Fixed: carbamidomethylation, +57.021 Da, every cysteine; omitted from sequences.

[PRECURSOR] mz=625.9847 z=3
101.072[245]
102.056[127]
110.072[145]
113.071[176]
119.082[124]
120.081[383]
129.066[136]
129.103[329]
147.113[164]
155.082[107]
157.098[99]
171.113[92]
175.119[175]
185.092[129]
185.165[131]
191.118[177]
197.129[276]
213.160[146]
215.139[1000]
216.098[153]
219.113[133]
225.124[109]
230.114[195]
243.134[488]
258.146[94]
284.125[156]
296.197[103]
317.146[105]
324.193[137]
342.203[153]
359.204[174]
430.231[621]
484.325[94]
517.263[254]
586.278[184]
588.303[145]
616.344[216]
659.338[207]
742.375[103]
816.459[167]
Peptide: EIVLTQSPTTM(+15.99)AASPGEK (90%)
Formula: C79H134N20O30S
Ion assignments: 215.14 a2 | 430.23 y4 | 243.13 b2 | 129.10 y1-H2O | 517.26 y5 | 101.07 imm. Q | 659.34 y7 | 230.11 int TQ | 147.11 y1 | 284.13 int PGE | 216.10 int QS | 342.20 b3 | 213.16 int IV | 588.30 y6 | 324.19 b3-H2O | 185.17 int IV-CO | 185.09 int SP | 102.06 a1 | 225.12 b2-H2O | 155.08 int PG | 317.15 int TQS | 742.38 y8-CH4SO | 157.10 int SP-CO | 258.15 y2-H2O

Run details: The analysed material came from Rattus norvegicus. Conditions of this sample: method: nanoLC-MS/MS, data-dependent acquisition, label-free. The proteins were cleaved with trypsin.